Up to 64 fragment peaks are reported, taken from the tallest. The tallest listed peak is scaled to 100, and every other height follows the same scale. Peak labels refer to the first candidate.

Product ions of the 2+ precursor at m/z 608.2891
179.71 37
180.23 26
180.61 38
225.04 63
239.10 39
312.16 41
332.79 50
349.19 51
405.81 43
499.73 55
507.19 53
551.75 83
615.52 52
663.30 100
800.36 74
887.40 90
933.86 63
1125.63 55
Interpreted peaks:
- 349.19: y3 +SSR
- 663.30: y6 +AQD
- 800.36: y7 +H
- 887.40: y8 +S
- 551.75: y10^2+ +SQ
- 312.16: b3-17
Possible peptides:
#1 LSQSHAQDSSR 99%
Elemental formula: C47H78N18O20; Monoisotopic mass: 1214.5640 Da; Error: -0.3 ppm; Intensity explained: 43%; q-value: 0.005; Neutral mass: 1214.564 Da

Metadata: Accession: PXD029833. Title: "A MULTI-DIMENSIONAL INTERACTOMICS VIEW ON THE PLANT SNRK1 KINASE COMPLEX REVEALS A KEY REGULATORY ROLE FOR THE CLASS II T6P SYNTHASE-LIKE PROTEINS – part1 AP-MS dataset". Sample origin: Arabidopsis thaliana. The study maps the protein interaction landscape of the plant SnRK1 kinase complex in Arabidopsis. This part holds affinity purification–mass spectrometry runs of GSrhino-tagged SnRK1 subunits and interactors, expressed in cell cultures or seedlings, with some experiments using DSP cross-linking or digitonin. Enzyme used for proteolysis: trypsin.